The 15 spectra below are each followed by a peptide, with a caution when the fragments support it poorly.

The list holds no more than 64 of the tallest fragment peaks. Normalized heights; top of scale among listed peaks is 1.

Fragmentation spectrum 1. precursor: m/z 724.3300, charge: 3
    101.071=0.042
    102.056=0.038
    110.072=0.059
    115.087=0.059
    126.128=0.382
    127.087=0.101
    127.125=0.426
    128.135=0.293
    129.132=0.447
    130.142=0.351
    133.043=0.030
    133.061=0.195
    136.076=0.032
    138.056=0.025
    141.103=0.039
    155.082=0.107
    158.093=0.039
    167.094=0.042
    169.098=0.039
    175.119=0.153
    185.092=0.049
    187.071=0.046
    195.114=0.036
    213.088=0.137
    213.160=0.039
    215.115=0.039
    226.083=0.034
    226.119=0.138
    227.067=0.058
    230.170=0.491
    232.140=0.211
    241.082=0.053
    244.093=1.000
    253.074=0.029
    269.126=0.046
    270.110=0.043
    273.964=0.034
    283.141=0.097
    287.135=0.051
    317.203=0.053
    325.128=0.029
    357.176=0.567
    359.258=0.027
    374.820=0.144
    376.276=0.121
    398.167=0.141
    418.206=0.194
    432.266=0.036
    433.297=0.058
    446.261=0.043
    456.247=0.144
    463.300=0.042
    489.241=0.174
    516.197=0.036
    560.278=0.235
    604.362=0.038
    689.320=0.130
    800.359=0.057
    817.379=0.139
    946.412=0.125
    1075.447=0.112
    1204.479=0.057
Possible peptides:
  DQLVIPDGQ[Deamidated]EEEQEAAGEGR (confidence 0.65)
  DQLVIPDGQEEEQEAAGEGR selected as M+1 (confidence 0.30)
The 1 Da shift has two readings: isotope or deamidation.
Taxon: Homo sapiens
Neutral mass: 2169.968 Da
Labelled peaks, taking the likeliest candidate: 244.093 b2, 357.176 b3, 560.278 y6, 232.140 y2, 418.206 y4, 489.241 y5, 175.119 y1, 456.247 b4, 817.379 y8, 213.088 PD internal, 689.320 y7, 946.412 y9, 227.067 b2-NH3, 800.359 y8-NH3, 185.092 PD-CO internal, 187.071 GQ[Deamidated] internal, 270.110 PDG internal, 101.071 imm Q, 158.093 y1-NH3, 213.160 LV internal, 215.115 y2-NH3, 102.056 imm E, 516.197 EEEQ internal, 226.083 b2-H2O

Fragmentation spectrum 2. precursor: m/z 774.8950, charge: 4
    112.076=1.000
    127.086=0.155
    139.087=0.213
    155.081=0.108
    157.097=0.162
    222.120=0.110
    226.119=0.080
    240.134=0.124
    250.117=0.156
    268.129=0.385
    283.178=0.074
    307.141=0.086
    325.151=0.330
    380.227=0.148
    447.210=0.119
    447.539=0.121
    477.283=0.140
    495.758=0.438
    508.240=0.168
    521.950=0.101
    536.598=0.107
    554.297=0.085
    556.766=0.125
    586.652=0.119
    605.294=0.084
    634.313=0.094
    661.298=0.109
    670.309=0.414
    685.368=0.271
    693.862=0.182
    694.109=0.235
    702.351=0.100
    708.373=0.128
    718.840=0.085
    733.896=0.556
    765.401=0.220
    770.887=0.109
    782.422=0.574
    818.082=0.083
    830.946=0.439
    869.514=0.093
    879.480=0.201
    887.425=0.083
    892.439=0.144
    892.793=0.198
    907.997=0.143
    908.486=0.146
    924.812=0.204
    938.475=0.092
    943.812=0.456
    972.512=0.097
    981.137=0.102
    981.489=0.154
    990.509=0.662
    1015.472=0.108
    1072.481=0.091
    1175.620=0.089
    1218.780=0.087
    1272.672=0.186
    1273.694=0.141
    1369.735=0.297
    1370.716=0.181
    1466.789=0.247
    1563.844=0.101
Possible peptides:
  [Acetyl]-PQGPPQQGGHQQGPPPPPPGKPQGPPPQGGR (confidence 0.90)
Share of listed intensity explained: 72%
Taxon: Homo sapiens
Neutral mass: 3095.551 Da
Labelled peaks: 112.076 a1, 990.509 y10, 782.422 y16(2+), 733.896 y15(2+), 943.812 y29(3+), 830.946 y17(2+), 495.758 y10(2+), 670.309 b13(2+), 268.129 b2, 325.151 b3, 1369.735 y14, 685.368 y14(2+), 1466.789 y15, 765.401 y8, 924.812 y28(3+), 879.480 y18(2+), 1272.672 y13, 250.117 b2-H2O, 127.086 GP-CO internal, 380.227 PPGK internal, 892.439 y27(3+), 907.997 y19(2+), 477.283 PPPGK internal, 708.373 y7, 240.134 a2, 586.652 y18(3+), 661.298 b13-H2O(2+), 155.081 GP internal, 1563.844 y16, 521.950 y16(3+), 1175.620 y12, 307.141 b3-H2O, 718.840 b14(2+), 554.297 y17(3+), 226.119 PQ internal, 283.178 PGK internal

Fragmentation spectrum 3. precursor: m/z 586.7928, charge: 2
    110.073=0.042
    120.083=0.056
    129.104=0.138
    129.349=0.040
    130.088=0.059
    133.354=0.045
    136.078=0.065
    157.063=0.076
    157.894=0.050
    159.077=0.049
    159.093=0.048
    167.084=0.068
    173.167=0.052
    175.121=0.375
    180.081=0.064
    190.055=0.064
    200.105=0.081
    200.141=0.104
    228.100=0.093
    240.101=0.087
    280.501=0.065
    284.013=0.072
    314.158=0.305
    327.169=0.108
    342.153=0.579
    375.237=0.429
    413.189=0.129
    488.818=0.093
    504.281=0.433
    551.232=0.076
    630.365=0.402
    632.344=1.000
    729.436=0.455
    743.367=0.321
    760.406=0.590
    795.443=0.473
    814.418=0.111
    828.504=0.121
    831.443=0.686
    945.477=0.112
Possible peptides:
  [Gln->pyro-Glu]-QMVAQQESIR (confidence 0.99)
Share of listed intensity explained: 61%
Taxon: Homo sapiens
Neutral mass: 1171.571 Da
Labelled peaks: 632.344 y5, 831.443 y7, 760.406 y6, 342.153 b3, 504.281 y4, 375.237 y3, 175.121 y1, 743.367 y6-NH3, 314.158 a3, 413.189 b4, 814.418 y7-NH3, 200.105 AQ internal

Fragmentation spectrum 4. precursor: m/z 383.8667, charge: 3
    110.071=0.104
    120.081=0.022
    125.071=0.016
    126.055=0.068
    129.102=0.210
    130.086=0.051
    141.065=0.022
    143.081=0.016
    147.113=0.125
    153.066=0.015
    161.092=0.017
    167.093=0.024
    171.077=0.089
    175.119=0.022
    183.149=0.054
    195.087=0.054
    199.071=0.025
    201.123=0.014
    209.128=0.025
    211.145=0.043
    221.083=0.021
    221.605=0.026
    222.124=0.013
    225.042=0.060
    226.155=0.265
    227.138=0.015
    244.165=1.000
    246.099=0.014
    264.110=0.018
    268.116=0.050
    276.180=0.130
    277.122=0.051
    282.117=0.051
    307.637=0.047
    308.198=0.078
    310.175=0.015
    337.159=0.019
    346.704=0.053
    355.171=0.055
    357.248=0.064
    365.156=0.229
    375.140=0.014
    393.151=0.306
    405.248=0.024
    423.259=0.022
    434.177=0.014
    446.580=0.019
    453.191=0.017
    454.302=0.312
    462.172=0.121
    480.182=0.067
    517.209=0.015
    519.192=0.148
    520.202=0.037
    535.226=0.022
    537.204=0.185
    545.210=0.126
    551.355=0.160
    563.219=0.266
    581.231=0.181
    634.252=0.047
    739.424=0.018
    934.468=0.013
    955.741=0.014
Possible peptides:
  ESGHSTPPLPK (confidence 0.99)
Share of listed intensity explained: 62%
Taxon: Homo sapiens
Neutral mass: 1148.578 Da
Labelled peaks: 244.165 y2, 454.302 y4, 393.151 b4-H2O, 226.155 y2-H2O, 129.102 y1-H2O, 581.231 b6-H2O, 551.355 y5, 276.180 y5(2+), 147.113 y1, 110.071 imm H, 308.198 PPL internal, 480.182 b5-H2O, 357.248 y3, 183.149 PL-CO internal, 195.087 GH internal, 282.117 SGH internal, 130.086 y1-NH3, 211.145 PL internal, 199.071 b2-H2O, 405.248 PPLP internal, 167.093 GH-CO internal, 264.110 SGH-H2O internal, 227.138 y2-NH3

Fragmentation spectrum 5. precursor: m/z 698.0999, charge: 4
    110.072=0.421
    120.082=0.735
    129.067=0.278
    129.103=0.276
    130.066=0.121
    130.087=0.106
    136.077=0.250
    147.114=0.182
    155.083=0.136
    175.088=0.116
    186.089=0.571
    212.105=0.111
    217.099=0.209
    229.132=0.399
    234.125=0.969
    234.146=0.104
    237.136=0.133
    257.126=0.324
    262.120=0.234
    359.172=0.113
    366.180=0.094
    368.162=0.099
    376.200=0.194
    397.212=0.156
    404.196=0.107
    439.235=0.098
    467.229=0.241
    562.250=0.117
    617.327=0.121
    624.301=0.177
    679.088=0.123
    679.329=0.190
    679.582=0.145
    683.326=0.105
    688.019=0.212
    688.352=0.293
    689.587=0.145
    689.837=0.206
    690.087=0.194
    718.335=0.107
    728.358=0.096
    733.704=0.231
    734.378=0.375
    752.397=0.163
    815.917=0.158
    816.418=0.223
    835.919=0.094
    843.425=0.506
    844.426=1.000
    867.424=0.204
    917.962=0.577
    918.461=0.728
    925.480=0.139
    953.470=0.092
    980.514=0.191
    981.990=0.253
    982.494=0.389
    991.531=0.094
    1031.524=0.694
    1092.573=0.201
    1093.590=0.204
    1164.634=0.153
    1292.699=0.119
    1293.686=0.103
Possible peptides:
  NFTEVHPDYGSHIQALLDKYNAEK (confidence 0.99)
Share of listed intensity explained: 49%
Taxon: Homo sapiens
Neutral mass: 2788.370 Da
Labelled peaks: 234.125 a2, 120.082 imm F, 1031.524 y18(2+), 843.425 y22(3+), 110.072 imm H, 734.378 y6-H2O, 688.352 y18(3+) isotope, 129.103 y1-H2O, 136.077 imm Y, 467.229 TEVH internal, 262.120 b2, 733.704 y19(3+), 688.019 y18(3+), 867.424 y7, 1093.590 y9, 980.514 y8, 147.114 y1, 624.301 y5, 752.397 y6, 1164.634 y10, 925.480 y16(2+), 237.136 VH internal, 130.066 y2-NH3(2+), 617.327 y16(3+), 1292.699 y11, 404.196 b7-H2O(2+), 130.087 y1-NH3, 366.180 EVH internal, 953.470 b17-NH3(2+)
Probable second peptide in the scan: GAGAFGYFEVTHDITKYSK, 3+, precursor 697.68. Ions: 129.067 b2, 186.089 b3, 234.146 y2, 257.126 b4, 397.212 y3, 991.531 y8, 1092.573 y9

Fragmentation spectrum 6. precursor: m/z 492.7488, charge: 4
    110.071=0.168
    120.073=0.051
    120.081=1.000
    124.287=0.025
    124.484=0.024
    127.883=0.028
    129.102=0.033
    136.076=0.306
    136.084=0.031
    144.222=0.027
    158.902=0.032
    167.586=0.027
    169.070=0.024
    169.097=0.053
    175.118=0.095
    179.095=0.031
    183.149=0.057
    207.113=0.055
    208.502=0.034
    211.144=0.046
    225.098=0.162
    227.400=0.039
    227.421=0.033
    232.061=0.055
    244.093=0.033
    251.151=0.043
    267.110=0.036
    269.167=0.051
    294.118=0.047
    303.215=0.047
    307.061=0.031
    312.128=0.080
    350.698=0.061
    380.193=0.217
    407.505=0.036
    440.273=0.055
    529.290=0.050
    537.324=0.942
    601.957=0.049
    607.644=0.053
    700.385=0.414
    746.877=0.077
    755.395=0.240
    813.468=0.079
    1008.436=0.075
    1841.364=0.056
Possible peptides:
  FSSHPLENENIYPHKR (confidence 0.99)
Share of listed intensity explained: 78%
Taxon: Homo sapiens
Neutral mass: 1966.966 Da
Labelled peaks: 120.081 imm F, 537.324 y4, 700.385 y5, 136.076 imm Y, 755.395 y12(2+), 110.071 imm H, 225.098 SH internal, 175.118 y1, 312.128 SSH internal, 813.468 y6, 746.877 y12-NH3(2+), 350.698 y5(2+), 183.149 PL-CO internal, 440.273 y3, 207.113 a2, 607.644 y15(3+), 269.167 y4(2+), 303.215 y2, 294.118 SSH-H2O internal, 211.144 PL internal, 244.093 EN internal

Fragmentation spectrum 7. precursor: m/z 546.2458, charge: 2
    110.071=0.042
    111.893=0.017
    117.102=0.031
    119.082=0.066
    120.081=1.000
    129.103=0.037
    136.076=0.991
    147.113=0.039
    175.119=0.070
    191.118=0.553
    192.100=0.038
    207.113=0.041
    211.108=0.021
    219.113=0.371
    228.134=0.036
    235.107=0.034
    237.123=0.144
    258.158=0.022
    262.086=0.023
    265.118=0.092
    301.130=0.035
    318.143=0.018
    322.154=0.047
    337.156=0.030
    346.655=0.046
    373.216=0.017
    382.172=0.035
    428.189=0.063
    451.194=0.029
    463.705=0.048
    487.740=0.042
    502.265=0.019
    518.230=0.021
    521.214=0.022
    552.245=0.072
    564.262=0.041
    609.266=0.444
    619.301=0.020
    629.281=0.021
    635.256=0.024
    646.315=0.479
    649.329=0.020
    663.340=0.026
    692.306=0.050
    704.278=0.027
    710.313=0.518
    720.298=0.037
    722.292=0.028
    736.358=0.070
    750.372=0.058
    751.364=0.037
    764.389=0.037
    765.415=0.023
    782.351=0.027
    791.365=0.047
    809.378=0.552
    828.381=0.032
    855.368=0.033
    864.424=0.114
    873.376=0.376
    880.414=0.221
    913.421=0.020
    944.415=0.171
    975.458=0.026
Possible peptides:
  FAYTGTEM[Oxidation]R (confidence 0.99)
Share of listed intensity explained: 83%
Taxon: Homo sapiens
Neutral mass: 1090.477 Da
Labelled peaks: 120.081 imm F, 136.076 imm Y, 191.118 a2, 809.378 y7-CH4SO, 710.313 y6, 646.315 y6-CH4SO, 609.266 y5, 873.376 y7, 219.113 b2, 880.414 y8-CH4SO, 944.415 y8, 237.123 YT-CO internal, 265.118 YT internal, 552.245 y4, 175.119 y1, 428.189 y7-H2O(2+), 692.306 y6-H2O, 463.705 y8-H2O(2+), 322.154 y2, 346.655 y6-H2O(2+), 207.113 AY-CO internal, 382.172 b3, 235.107 AY internal, 855.368 y7-H2O, 451.194 y3, 258.158 y2-CH4SO

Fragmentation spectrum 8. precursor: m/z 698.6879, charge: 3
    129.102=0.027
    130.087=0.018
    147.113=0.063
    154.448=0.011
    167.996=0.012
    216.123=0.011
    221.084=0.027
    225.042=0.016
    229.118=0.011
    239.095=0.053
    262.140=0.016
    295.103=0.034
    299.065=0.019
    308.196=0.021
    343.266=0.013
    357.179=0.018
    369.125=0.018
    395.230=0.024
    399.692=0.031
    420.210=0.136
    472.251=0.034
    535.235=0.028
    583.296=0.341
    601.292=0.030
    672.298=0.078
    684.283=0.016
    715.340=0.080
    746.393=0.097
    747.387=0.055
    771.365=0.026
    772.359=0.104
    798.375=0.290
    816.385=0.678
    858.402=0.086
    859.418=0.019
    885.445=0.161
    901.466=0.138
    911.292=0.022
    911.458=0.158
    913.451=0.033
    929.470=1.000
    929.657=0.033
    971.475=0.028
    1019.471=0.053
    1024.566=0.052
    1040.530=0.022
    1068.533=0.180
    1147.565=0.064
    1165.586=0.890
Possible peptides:
  SRLDENTIPPLSVHDASDK (confidence 0.99)
Share of listed intensity explained: 82%
Taxon: Homo sapiens
Neutral mass: 2093.042 Da
Labelled peaks: 929.470 b8, 1165.586 y11, 816.385 b7, 583.296 y11(2+), 798.375 b7-H2O, 1068.533 y10, 911.458 b8-H2O, 420.210 y4, 858.402 y8, 715.340 b6, 672.298 y6, 1147.565 y11-H2O, 147.113 y1, 747.387 y14(2+), 472.251 b4, 399.692 b7-H2O(2+), 601.292 b5, 535.235 y5, 971.475 y9, 129.102 y1-H2O, 771.365 y7, 395.230 PPLS internal, 308.196 IPP internal, 130.087 y1-NH3, 262.140 y2, 229.118 LD internal

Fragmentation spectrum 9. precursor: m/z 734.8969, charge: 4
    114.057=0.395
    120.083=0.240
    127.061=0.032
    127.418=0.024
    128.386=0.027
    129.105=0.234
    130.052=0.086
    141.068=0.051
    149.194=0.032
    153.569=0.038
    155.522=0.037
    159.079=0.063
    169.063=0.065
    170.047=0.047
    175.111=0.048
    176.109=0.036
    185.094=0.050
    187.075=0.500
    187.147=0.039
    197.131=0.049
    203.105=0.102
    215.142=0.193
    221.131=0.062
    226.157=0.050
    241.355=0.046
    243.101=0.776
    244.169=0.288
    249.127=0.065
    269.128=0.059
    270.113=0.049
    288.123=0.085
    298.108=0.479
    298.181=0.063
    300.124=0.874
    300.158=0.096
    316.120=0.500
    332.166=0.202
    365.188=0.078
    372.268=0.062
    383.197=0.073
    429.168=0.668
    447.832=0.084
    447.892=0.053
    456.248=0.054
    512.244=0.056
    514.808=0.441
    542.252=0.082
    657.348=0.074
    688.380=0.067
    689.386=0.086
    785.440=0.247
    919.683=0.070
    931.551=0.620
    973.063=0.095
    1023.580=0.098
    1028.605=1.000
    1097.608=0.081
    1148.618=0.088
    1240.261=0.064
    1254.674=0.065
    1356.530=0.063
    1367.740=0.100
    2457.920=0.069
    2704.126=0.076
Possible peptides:
  [Acetyl]-AEGEITTFTALTEKFNLPPGNYKKPK (confidence 0.90)
Share of listed intensity explained: 78%
Taxon: Homo sapiens
Neutral mass: 2935.558 Da
Labelled peaks: 1028.605 y9, 300.124 b3, 243.101 b2, 429.168 b4, 931.551 y8, 187.075 EG internal, 316.120 EGE internal, 298.108 EGE-H2O internal, 514.808 y9(2+), 114.057 b1, 244.169 y2, 120.083 imm F, 129.105 y1-H2O, 215.142 IT internal, 203.105 TT internal, 1023.580 y18(2+), 300.158 GEI internal, 973.063 y17(2+), 542.252 b5, 657.348 PPGNYK internal, 169.063 EG-H2O internal, 249.127 TF internal, 159.079 EG-CO internal, 372.268 y3, 221.131 TF-CO internal, 269.128 PGN internal, 226.157 y2-H2O, 185.094 TT-H2O internal, 197.131 IT-H2O internal, 175.111 TT-CO internal, 187.147 IT-CO internal

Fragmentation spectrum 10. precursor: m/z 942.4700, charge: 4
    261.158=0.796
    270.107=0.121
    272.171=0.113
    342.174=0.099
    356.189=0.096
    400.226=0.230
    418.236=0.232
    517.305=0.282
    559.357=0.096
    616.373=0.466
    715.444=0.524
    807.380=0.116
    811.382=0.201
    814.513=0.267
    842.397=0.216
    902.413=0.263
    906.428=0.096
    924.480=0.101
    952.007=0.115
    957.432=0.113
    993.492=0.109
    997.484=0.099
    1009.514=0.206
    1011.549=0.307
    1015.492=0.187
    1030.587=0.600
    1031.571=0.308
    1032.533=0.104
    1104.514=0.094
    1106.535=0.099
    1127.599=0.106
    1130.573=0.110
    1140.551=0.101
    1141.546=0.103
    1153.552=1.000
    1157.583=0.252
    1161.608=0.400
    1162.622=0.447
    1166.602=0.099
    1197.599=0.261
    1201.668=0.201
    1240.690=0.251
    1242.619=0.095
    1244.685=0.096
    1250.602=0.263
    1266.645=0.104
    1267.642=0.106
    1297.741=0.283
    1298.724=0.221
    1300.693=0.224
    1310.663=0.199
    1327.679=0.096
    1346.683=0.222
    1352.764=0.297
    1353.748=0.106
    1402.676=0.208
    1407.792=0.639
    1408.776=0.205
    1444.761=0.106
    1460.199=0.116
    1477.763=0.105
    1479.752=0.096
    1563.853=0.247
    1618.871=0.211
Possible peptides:
  LFVGGLNFN[Deamidated]TDEQALEDHFSSFGPISEVVVVKDR (confidence 0.55)
  LFVGGLN[Deamidated]FNTDEQALEDHFSSFGPISEVVVVKDR (confidence 0.15)
  LFVGGLNFNTDEQALEDHFSSFGPISEVVVVKDR selected as M+1 (confidence 0.10)
  LFVGGLNFNTDEQ[Deamidated]ALEDHFSSFGPISEVVVVKDR (confidence 0.10)
Taxon: Homo sapiens
Neutral mass: 3765.851 Da
Labelled peaks, taking the likeliest candidate: 261.158 b2, 1030.587 y9, 715.444 y6, 616.373 y5, 1297.741 y12, 517.305 y4, 814.513 y7, 1157.583 y21-NH3(2+), 418.236 y3, 400.226 y3-H2O, 1618.871 y15, 1402.676 y25(2+), 1009.514 y18(2+), 1460.199 y26(2+), 952.007 y17(2+), 272.171 y7(3+), 1130.573 y20(2+), 342.174 GGLN internal

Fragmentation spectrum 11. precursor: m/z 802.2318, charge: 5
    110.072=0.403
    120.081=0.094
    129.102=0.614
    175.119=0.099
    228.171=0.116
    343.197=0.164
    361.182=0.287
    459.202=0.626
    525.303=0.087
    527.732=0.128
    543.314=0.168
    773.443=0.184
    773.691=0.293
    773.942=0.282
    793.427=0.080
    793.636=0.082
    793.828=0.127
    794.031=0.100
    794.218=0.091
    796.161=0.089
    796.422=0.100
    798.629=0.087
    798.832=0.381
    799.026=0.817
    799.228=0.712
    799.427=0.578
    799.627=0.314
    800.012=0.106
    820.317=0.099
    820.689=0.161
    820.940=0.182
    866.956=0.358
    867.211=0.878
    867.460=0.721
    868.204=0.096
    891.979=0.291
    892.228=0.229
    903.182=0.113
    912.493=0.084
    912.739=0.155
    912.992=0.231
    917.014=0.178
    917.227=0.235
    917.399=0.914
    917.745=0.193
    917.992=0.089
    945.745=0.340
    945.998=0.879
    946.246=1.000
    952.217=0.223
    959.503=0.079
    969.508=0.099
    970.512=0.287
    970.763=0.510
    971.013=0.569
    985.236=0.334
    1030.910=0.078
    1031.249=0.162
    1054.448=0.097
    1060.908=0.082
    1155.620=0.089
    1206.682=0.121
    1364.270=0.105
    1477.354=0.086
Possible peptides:
  KVDTVWVNVGGLRAAVYVLIRTPQAFVHPSEQDGER (confidence 0.90)
Share of listed intensity explained: 41%
Taxon: Homo sapiens
Neutral mass: 4006.123 Da
Labelled peaks: 917.399 y8, 799.026 prec-NH3(5+) isotope, 799.228 prec-NH3(5+) 2nd isotope, 459.202 y8(2+), 799.427 prec-NH3(5+) 3rd isotope, 110.072 imm H, 798.832 prec-NH3(5+), 985.236 b27(3+), 361.182 y3, 970.512 y26(3+), 952.217 b26(3+), 543.314 b5, 343.197 b3, 1031.249 b28(3+) isotope, 527.732 y9(2+), 228.171 b2, 903.182 b25(3+), 175.119 y1, 1054.448 y9, 120.081 imm F, 1155.620 b11, 525.303 b5-H2O, 798.629 prec-H2O(5+), 1477.354 b27(2+), 1030.910 b28(3+)

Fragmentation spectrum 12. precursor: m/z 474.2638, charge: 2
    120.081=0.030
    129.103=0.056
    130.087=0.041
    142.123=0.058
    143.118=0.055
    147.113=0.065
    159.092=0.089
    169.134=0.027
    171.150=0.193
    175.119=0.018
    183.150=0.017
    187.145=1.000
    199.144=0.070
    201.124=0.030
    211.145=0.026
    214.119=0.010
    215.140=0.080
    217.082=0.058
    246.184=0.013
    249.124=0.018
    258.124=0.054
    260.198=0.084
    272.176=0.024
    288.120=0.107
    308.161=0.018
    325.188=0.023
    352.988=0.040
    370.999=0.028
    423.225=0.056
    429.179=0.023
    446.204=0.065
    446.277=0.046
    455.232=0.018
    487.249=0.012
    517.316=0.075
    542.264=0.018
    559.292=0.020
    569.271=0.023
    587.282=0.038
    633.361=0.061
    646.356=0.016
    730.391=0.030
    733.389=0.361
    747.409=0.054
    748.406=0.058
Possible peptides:
  TISEAWIK (confidence 0.99)
Share of listed intensity explained: 65%
Taxon: Homo sapiens
Neutral mass: 946.513 Da
Labelled peaks: 187.145 a2, 733.389 y6, 288.120 SEA internal, 159.092 imm W, 260.198 y2, 215.140 b2, 517.316 y4, 147.113 y1, 217.082 SE internal, 129.103 y1-H2O, 258.124 AW internal, 446.277 y3, 130.087 y1-NH3, 201.124 IS internal, 646.356 y5

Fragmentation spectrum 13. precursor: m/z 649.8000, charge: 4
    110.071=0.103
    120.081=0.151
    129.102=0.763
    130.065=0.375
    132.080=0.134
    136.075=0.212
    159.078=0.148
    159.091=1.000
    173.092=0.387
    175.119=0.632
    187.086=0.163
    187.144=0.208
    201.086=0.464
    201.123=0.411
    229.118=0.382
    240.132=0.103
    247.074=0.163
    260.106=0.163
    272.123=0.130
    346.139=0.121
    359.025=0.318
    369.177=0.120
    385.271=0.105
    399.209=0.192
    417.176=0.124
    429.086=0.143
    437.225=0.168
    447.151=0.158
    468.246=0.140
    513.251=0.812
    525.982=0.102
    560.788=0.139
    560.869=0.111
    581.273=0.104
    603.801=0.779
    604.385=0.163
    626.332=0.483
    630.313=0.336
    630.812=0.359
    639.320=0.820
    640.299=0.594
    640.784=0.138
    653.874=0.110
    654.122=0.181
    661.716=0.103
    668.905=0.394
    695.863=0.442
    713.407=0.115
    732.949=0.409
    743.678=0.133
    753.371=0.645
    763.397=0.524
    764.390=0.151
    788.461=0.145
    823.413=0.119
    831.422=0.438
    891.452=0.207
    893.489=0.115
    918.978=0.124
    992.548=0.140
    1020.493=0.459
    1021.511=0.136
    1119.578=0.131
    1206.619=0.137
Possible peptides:
  AEMDMVAWGVDLASVEQHINSHR selected as M+1 (confidence 0.90)
Share of listed intensity explained: 61%
Taxon: Homo sapiens
Neutral mass: 2595.171 Da (M+1 peak)
Labelled peaks: 159.091 imm W, 639.320 y11(2+), 513.251 y4, 603.801 y10(2+), 753.371 y13(2+), 175.119 y1, 763.397 y6, 626.332 y5, 201.086 b2, 1020.493 y8, 695.863 y12(2+), 831.422 y15(2+), 201.123 DL-CO internal, 173.092 a2, 229.118 DL internal, 630.812 y11-NH3(2+), 630.313 y11-H2O(2+), 891.452 y7, 399.209 y3, 437.225 y7-H2O(2+), 247.074 MD internal, 447.151 b4, 159.078 AS internal, 1119.578 y9, 272.123 GVD internal, 417.176 DMVA internal, 346.139 DMV internal, 110.071 imm H

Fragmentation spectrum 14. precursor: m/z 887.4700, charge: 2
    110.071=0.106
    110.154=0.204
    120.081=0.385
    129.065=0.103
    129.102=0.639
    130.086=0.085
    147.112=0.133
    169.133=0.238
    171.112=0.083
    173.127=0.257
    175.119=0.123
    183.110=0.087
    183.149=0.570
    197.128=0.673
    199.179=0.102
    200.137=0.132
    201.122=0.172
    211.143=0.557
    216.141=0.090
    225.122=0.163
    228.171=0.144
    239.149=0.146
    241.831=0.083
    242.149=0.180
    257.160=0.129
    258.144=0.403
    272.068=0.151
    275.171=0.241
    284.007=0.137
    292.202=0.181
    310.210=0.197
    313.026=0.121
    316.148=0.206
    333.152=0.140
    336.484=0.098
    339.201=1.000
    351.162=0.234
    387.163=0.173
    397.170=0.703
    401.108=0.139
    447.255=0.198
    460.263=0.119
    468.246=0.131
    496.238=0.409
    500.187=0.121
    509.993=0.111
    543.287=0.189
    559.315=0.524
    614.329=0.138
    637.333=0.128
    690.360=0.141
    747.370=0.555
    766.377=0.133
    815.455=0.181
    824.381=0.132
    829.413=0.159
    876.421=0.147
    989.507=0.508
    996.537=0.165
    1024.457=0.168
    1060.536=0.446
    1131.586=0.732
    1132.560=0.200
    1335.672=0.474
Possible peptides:
  VPLQGFAALEGMNGIQK selected as M+1 (confidence 0.90)
Share of listed intensity explained: 52%
Taxon: Homo sapiens
Neutral mass: 1772.925 Da (M+1 peak)
Labelled peaks: 339.201 PLQ internal, 1131.586 y11, 197.128 b2, 129.102 y1-H2O, 747.370 y7, 559.315 y5, 989.507 y9, 1335.672 y13, 1060.536 y10, 258.144 y2-NH3, 120.081 imm F, 275.171 y2, 169.133 a2, 310.210 b3, 543.287 PLQGF internal, 292.202 b3-H2O, 876.421 y8, 690.360 y6, 333.152 QGF internal, 614.329 PLQGFA internal, 147.112 y1, 257.160 y2-H2O, 130.086 y1-NH3

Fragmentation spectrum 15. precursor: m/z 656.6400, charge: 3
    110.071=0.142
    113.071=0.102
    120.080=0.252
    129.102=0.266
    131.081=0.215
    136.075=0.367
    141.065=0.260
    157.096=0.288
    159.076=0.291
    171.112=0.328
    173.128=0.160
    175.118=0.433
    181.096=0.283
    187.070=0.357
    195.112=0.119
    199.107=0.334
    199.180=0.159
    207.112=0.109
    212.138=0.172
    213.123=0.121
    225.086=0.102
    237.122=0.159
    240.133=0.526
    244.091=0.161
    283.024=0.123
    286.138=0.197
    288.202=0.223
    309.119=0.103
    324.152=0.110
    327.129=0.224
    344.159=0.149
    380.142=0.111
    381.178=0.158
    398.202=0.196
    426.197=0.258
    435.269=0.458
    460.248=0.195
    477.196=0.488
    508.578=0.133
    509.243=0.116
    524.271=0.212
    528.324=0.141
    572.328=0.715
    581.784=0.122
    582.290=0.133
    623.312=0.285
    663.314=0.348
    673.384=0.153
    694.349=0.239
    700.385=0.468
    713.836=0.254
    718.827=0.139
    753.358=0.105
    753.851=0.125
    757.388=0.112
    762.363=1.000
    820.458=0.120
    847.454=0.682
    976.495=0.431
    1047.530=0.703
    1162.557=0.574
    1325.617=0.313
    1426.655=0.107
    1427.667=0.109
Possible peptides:
  GTVGEPTYDAEFQHFLR selected as M+1 (confidence 0.90)
Share of listed intensity explained: 75%
Taxon: Homo sapiens
Neutral mass: 1966.898 Da (M+1 peak)
Labelled peaks: 762.363 y12(2+), 572.328 y4, 1047.530 y8, 847.454 y6, 1162.557 y9, 240.133 b3-H2O, 477.196 PTYD internal, 700.385 y5, 435.269 y3, 175.118 y1, 976.495 y7, 136.075 imm Y, 187.070 GE internal, 663.314 y10(2+), 199.107 PT internal, 171.112 PT-CO internal, 1325.617 y10, 159.076 b2, 157.096 VG internal, 181.096 PT-H2O internal, 129.102 VG-CO internal, 141.065 b2-H2O, 426.197 b5-H2O, 713.836 y11(2+), 120.080 imm F, 288.202 y2, 131.081 a2, 524.271 y8(2+), 286.138 VGE internal, 110.071 imm H, 582.290 y9(2+) isotope, 753.851 y12-NH3(2+), 581.784 y9(2+), 380.142 TYD internal, 1427.667 y11 isotope, 1426.655 y11, 753.358 y12-H2O(2+)

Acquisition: Sample organism: Homo sapiens. The peptides come from proteins digested with trypsin. Fragmentation = HCD.